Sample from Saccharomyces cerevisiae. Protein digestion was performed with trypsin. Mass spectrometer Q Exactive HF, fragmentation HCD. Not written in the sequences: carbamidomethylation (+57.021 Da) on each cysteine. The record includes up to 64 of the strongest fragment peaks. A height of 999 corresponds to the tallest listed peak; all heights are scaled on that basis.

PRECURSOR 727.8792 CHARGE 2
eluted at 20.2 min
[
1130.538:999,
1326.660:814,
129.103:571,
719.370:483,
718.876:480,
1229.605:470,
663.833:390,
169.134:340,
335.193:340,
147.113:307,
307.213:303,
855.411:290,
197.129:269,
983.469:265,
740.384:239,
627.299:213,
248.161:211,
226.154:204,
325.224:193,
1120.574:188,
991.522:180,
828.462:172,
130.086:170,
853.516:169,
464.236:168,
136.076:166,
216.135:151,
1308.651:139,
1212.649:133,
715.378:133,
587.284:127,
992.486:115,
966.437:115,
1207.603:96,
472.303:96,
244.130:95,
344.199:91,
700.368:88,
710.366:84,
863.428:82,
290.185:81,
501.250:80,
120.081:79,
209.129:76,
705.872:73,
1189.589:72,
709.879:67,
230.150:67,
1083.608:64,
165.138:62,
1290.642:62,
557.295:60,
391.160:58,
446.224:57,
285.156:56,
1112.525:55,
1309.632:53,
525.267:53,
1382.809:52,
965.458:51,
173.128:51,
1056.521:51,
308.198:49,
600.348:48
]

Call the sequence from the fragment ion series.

Precursor record: m/z 727.8792 | charge 2+ | neutral mass 1453.744 Da.

y ladder (C-terminus first), start = water + proton (19.018):
y1 147.113: +128.095 = K
y2 248.161: +101.048 = T
y3 335.193: +87.032 = S
y4 464.236: +129.043 = E
y5 627.299: +163.063 = Y
y6 740.384: +113.085 = L/I
y7 855.411: +115.027 = D
y8 983.469: +128.058 = Q
y9 1130.538: +147.069 = F
y10 1229.605: +99.067 = V
y11 1326.660: +97.055 = P
MH+ - last y ion: 128.09 = K

b ladder, read from the N-terminal end, beginning with a proton (1.007):
b2 226.154: +225.147 = a gap that fits K + P (order open)
b3 325.224: +99.070 = V
b5 600.348: +275.124 = a gap that fits F + Q, or K + M(+15.99) (order open)
b6 715.378: +115.030 = D
b7 828.462: +113.084 = L/I
b8 991.522: +163.060 = Y
b9 1120.574: +129.052 = E
b10 1207.603: +87.029 = S
b11 1308.651: +101.048 = T
Subtract the last b ion from the whole peptide (MH+, less water): 128.09 = K

Matched to KPVFQDLYESTK, 1453.745 Da calc. These steps cannot tell L from I.

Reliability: 0.99
Fragment matches: y1 at 147.113, y2 at 248.161, y3 at 335.193, y4 at 464.236, y5 at 627.299, y6 at 740.384, y7 at 855.411, y8 at 983.469, y9 at 1130.538, y10 at 1229.605, y11 at 1326.660, y11^2 at 663.833, b2 at 226.154, b3 at 325.224, b5 at 600.348, b6 at 715.378, b7 at 828.462, b8 at 991.522, b9 at 1120.574, b10 at 1207.603, b11 at 1308.651, y1-18 at 129.103, y1-17 at 130.086, y2-18 at 230.150, y4-18 at 446.224, y8-18 at 965.458, y8-17 at 966.437, y9-18 at 1112.525, y11-17 at 1309.632, b2-17 at 209.129, b3-18 at 307.213, b3-17 at 308.198, b10-18 at 1189.589, b11-18 at 1290.642, p-18^2 at 718.876, p-17^2 at 719.370, internal-PV-28 at 169.134, internal-PV at 197.129, internal-PVF at 344.199, internal-FQD at 391.160, internal-PVFQD at 587.284, internal-PVFQDL at 700.368, imm(F) at 120.081, imm(Y) at 136.076